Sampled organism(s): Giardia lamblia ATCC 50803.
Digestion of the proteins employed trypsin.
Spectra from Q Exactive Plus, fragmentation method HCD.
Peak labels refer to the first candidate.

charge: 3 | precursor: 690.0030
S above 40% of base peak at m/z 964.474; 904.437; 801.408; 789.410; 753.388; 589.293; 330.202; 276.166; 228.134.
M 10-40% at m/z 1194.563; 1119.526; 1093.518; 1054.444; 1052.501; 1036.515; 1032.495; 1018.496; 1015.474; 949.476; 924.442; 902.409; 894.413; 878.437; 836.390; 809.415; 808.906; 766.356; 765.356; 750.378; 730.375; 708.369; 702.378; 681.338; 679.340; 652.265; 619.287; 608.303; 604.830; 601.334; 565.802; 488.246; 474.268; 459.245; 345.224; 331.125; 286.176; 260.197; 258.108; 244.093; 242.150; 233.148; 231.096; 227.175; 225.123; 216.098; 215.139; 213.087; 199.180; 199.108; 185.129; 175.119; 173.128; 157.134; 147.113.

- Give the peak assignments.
  * 175.119 = y1
* 345.224 = y3
* 474.268 = y4
* 589.293 = y5
* 702.378 = y6
* 789.410 = y7
* 904.437 = y8
* 1032.495 = y9
* 1119.526 = y10
* 227.175 = b2
* 608.303 = b5
* 679.340 = b6
* 750.378 = b7
* 878.437 = b8
* 949.476 = b9
* 1036.515 = b10
* 1015.474 = y9-NH3
* 1018.496 = b10-H2O
* 199.180 = a2
* 331.125 = internal-SQD

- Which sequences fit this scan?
  LLDEHAAQASQDSIDEAVR (prob. 99%)
Probably mixed in: LATEYAELPDTR (2+, m/z 689.85): b2 185.129, y2 276.166, b3 286.176, y4 488.246, y5 601.334, y6 730.375, y7 801.408, y8 964.474, y9 1093.518, y10 1194.563